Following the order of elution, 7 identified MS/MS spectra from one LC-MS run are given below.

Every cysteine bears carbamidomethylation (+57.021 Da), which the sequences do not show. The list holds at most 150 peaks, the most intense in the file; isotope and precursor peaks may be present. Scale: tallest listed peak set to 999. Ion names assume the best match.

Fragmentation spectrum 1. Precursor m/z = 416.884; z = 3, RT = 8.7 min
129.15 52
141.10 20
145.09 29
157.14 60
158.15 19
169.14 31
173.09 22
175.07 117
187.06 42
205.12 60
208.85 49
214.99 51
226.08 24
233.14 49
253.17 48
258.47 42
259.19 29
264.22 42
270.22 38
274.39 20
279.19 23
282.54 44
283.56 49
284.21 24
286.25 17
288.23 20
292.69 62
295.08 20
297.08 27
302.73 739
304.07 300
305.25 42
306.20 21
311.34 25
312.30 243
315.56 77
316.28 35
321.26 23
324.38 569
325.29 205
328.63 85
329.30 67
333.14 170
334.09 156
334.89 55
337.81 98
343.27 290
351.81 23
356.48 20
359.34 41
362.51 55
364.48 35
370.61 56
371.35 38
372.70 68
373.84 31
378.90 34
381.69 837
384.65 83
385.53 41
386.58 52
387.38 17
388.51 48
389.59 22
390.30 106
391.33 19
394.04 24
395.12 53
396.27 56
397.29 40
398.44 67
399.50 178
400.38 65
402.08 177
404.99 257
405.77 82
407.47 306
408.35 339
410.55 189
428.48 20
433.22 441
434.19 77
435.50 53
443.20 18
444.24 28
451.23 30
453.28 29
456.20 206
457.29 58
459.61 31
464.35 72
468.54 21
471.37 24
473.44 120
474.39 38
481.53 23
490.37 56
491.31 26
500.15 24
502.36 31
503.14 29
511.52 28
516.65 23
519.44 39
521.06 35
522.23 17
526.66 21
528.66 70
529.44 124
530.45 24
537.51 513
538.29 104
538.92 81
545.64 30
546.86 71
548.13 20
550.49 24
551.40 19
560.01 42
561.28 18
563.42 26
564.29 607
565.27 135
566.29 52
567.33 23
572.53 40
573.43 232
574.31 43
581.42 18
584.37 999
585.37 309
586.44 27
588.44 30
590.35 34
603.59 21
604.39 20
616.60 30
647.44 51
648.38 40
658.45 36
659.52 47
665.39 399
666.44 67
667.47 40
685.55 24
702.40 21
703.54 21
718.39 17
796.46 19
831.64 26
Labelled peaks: 175.07 y1, 270.22 b2, 304.07 y2, 333.14 y5 2+, 343.27 b6 2+, 433.22 y3, 434.19 y3 isotope, 456.20 b4, 457.29 b4 isotope, 473.44 b8 2+, 537.51 b9 2+, 564.29 y4, 565.27 y4 isotope, 584.37 b5, 585.37 b5 isotope, 665.39 y5, 666.44 y5 isotope
Matches:
1. LRGEKTMEER: 0.99
Mods: none
Bond coverage: 7 of 9
Taxon: Bacillus subtilis

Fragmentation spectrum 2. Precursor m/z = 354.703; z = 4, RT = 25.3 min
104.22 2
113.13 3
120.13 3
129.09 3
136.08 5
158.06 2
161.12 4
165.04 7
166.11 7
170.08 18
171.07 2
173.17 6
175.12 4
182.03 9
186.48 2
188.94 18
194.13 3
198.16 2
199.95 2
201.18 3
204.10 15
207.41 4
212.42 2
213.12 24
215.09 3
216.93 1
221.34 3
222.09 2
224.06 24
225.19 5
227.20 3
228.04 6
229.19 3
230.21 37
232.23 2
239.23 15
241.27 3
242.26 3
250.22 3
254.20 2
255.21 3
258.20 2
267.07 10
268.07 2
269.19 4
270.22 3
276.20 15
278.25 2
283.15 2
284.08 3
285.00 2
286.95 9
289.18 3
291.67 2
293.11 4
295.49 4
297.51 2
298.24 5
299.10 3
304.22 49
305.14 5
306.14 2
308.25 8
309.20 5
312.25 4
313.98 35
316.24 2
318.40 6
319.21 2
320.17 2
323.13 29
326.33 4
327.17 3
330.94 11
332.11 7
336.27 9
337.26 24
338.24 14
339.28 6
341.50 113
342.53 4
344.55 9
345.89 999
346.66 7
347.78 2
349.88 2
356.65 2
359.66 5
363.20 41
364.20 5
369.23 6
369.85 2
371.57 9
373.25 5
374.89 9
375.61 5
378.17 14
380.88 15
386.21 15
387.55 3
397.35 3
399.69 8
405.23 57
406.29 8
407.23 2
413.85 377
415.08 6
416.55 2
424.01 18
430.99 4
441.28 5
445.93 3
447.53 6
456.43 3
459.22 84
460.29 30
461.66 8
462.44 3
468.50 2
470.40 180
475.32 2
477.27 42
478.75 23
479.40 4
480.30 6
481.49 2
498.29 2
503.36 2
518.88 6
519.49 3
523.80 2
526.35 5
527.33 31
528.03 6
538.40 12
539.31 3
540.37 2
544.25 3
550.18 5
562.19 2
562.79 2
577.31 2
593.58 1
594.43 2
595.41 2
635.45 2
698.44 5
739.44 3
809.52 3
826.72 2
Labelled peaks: 224.06 b2-H2O, 313.98 b8 3+, 363.20 y3, 364.20 y3 isotope, 413.85 b7 2+, 459.22 y4-H2O, 470.40 b8 2+, 477.27 y4, 527.33 b9 2+
Matches:
1. KLRIEDALNSTR: 0.90
Mods: none
Bond coverage: 3 of 11
Taxon: Bacillus subtilis

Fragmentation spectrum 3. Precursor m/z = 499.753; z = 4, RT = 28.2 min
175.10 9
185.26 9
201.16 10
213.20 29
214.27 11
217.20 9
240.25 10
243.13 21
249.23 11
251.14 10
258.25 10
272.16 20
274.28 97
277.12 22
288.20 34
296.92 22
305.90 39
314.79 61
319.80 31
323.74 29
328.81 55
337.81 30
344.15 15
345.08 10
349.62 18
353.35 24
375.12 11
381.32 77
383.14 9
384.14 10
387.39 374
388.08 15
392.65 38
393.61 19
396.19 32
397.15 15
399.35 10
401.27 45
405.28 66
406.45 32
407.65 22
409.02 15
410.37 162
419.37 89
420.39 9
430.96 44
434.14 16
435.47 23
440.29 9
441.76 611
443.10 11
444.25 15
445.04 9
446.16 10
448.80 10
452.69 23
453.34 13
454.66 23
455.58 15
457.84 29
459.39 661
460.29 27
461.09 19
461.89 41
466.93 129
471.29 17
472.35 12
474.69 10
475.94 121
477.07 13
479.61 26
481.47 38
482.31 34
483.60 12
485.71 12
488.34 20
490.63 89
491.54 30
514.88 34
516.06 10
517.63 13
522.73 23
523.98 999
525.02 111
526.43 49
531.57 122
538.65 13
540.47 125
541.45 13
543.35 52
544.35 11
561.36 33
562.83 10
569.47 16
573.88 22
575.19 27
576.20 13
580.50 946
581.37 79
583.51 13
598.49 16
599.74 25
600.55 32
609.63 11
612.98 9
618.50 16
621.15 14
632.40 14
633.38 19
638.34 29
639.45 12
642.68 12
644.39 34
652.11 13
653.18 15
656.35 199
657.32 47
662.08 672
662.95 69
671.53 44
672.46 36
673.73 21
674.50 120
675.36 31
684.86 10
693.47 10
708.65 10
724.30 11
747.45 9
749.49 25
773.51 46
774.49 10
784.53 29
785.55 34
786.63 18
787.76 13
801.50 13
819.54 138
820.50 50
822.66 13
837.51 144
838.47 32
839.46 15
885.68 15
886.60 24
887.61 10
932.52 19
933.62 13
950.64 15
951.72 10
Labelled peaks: 274.28 y2, 387.39 y10 3+, 410.37 b7-H2O 2+, 419.37 b7 2+, 441.76 y11 3+, 459.39 y8 2+, 466.93 b8-H2O 2+, 475.94 b8 2+, 523.98 y9 2+, 531.57 b9-H2O 2+, 540.47 b9 2+, 543.35 b5-H2O, 544.35 b5-H2O isotope, 561.36 b5, 580.50 y10 2+ or y15 3+, 656.35 b6-H2O or y5-H2O, 662.08 y11 2+ or b12 2+, 674.50 y5 or b6, 819.54 y14 2+ or b7-H2O, 837.51 b7, 838.47 b7 isotope
Matches:
1. EKTDSLYIEGVSERDVR: 0.99
Mods: none
Bond coverage: 6 of 16
Taxon: Bacillus subtilis

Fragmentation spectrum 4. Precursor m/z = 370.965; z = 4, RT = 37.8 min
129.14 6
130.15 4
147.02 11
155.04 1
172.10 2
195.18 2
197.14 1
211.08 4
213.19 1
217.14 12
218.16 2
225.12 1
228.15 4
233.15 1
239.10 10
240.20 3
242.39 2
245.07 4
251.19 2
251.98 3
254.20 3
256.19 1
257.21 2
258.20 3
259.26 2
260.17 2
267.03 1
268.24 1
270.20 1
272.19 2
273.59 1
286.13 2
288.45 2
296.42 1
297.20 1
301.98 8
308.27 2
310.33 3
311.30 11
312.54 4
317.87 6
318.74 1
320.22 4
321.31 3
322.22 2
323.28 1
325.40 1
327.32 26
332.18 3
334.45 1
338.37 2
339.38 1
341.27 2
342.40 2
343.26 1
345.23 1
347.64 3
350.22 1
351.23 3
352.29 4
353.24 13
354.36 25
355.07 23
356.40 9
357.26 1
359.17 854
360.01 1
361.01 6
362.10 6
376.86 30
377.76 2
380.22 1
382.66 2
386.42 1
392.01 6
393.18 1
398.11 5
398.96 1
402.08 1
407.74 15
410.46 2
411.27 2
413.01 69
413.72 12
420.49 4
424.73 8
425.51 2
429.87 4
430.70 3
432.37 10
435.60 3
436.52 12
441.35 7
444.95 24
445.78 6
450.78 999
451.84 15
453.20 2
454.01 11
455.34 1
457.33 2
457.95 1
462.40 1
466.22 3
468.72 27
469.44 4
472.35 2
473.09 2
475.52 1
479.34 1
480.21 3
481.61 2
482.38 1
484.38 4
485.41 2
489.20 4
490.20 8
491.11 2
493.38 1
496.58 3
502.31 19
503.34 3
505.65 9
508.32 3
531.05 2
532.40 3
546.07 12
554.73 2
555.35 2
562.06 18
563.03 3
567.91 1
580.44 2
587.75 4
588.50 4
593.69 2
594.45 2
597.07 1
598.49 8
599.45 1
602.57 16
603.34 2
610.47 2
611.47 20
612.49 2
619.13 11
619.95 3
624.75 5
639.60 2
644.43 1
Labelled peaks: 327.32 b8 3+, 359.17 b3, 360.01 b3 isotope, 376.86 y6 2+, 450.78 y11 3+
Matches:
1. MLNIKEIHELIK: 0.95
Mods: none
Bond coverage: 4 of 11
Taxon: Bacillus subtilis

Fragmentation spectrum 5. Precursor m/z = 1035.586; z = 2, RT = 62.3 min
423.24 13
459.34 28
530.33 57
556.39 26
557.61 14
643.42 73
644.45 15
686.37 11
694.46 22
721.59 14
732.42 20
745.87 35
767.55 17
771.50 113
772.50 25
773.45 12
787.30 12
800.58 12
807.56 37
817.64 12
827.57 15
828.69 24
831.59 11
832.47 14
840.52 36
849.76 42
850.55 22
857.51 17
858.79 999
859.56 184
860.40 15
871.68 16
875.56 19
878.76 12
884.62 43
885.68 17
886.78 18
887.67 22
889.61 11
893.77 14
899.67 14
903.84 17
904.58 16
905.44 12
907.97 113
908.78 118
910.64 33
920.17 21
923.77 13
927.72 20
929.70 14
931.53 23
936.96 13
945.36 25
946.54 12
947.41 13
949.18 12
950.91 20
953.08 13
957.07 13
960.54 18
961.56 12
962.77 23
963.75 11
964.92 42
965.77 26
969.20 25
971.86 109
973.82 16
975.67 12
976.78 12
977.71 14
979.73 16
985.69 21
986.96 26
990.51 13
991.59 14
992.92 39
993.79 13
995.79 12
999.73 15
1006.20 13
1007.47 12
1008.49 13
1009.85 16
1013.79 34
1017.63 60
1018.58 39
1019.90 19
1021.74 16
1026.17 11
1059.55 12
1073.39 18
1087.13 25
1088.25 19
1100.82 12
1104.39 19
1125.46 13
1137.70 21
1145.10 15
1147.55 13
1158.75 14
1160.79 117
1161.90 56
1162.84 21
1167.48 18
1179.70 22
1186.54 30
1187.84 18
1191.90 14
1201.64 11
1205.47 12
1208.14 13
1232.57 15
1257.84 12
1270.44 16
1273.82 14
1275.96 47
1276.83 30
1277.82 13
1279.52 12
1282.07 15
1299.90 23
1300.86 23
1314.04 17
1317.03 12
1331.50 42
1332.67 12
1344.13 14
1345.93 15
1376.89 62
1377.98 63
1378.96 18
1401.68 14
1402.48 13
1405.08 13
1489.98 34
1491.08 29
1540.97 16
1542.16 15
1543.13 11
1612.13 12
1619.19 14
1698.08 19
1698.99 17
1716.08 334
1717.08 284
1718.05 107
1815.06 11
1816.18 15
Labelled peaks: 459.34 y4, 530.33 y5, 643.42 y6, 644.45 y6 isotope, 694.46 b7, 771.50 y7, 772.50 y7 isotope, 858.79 y15 2+, 884.62 y8, 885.68 y8 isotope, 907.97 y16 2+, 910.64 b9, 1013.79 y9-H2O, 1160.79 y10, 1161.90 y10 isotope, 1186.54 b11, 1275.96 y11, 1276.83 y11 isotope, 1299.90 b12, 1300.86 b12 isotope, 1376.89 y12, 1377.98 y12 isotope, 1489.98 y13, 1491.08 y13 isotope, 1716.08 y15, 1717.08 y15 isotope
Matches:
1. AAIVPELTDEFIKLANVAR: 0.99
Mods: none
Bond coverage: 11 of 18
Taxon: Bacillus subtilis

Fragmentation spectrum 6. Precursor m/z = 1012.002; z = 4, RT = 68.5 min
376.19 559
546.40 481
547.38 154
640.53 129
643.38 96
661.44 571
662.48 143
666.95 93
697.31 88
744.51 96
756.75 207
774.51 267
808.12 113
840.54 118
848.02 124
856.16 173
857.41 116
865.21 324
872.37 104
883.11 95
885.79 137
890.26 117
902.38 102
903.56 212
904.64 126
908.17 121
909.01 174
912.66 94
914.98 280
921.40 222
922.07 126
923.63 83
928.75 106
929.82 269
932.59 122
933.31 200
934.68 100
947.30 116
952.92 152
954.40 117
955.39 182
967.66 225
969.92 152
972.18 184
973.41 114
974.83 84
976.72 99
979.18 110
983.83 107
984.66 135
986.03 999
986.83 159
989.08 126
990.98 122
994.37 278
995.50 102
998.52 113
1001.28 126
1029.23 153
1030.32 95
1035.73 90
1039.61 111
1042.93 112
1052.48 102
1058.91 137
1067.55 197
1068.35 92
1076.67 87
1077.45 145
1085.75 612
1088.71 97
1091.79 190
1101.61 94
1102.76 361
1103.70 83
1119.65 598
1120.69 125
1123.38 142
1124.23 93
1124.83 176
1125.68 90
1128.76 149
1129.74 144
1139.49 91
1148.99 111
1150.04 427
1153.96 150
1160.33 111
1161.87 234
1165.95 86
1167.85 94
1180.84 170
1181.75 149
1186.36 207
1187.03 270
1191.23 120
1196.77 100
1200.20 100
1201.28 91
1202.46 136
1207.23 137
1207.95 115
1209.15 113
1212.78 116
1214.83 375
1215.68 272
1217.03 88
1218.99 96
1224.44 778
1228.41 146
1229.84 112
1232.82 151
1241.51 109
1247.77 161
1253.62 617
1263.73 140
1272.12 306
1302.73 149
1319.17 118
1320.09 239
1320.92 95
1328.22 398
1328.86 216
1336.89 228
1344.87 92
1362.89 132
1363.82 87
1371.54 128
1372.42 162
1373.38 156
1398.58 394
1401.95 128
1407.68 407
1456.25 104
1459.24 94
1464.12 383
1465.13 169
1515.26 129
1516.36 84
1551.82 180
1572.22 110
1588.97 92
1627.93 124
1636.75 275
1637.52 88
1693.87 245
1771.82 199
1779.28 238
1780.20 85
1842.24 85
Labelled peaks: 376.19 y3, 546.40 y5, 547.38 y5 isotope, 640.53 b6, 643.38 y6-H2O, 661.44 y6, 662.48 y6 isotope, 774.51 y7, 865.21 b17 2+, 903.56 y8, 904.64 y8 isotope, 912.66 b9, 1029.23 b20 2+, 1085.75 b21 2+, 1101.61 y10-H2O, 1102.76 y20 2+, 1119.65 y10, 1120.69 y10 isotope, 1150.04 b22 2+, 1207.23 b23 2+, 1232.82 y11, 1302.73 y24 2+, 1328.22 b25 2+, 1407.68 b27 2+, 1464.12 b28 2+
Matches:
1. ELVVQAGNTGTQDKATDLQSIQDEISALTDEIDGISNR: 0.99
Mods: none
Bond coverage: 17 of 37
Taxon: Bacillus subtilis

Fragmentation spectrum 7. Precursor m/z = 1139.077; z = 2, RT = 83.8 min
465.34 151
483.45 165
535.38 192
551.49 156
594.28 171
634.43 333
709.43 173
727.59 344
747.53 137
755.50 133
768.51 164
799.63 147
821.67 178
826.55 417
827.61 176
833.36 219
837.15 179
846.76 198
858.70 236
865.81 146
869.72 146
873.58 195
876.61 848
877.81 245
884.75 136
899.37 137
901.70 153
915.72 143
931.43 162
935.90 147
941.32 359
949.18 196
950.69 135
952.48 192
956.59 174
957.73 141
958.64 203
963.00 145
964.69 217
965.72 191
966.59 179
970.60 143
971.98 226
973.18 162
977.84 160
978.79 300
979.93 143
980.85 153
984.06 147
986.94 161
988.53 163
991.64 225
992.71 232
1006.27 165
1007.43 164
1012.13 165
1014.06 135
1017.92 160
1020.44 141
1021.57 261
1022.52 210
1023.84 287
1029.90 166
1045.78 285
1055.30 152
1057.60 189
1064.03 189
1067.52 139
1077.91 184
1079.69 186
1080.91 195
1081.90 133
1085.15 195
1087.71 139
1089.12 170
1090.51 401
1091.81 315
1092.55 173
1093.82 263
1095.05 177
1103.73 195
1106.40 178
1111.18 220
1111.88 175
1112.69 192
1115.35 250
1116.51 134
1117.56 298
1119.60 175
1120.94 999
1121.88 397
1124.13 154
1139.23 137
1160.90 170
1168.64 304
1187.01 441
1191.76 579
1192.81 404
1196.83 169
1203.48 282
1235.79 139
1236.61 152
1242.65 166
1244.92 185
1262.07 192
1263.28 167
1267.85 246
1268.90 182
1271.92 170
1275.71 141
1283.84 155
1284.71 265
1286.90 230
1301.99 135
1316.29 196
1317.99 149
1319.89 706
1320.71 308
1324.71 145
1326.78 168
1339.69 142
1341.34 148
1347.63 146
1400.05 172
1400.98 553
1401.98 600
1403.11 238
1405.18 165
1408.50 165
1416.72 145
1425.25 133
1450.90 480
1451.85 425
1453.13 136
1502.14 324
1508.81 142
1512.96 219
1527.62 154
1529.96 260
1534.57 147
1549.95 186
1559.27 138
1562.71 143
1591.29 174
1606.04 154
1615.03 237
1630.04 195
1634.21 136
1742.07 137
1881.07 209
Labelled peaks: 535.38 y5, 634.43 y6, 747.53 y7, 799.63 a8, 827.61 b8, 876.61 y8, 941.32 y17 2+, 958.64 b9, 991.64 y9, 1090.51 y10, 1191.76 y11, 1192.81 y11 isotope, 1286.90 b12, 1319.89 y12, 1320.71 y12 isotope, 1401.98 b13, 1403.11 b13 isotope, 1450.90 y13, 1451.85 y13 isotope, 1549.95 y14, 1881.07 y17
Matches:
1. LAVLSEDVMKTVDEIVESTAK: 0.90
Mods: none
Bond coverage: 11 of 20
Taxon: Bacillus subtilis

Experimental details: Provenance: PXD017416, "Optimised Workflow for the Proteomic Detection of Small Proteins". The sample was prepared from Bacillus subtilis subsp. subtilis str. 168. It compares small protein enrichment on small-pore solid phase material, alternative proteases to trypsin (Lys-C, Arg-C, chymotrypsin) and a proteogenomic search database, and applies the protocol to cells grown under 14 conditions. Recorded for this sample: strain: 168 trp+; material: cells (intracellular proteins); extract: Arg-C digest; method: LTQ Orbitrap Elite, CID. Protein digestion was performed with trypsin. Dissociation method: CID. Fragment masses are of low resolution, good to about 0.5 m/z.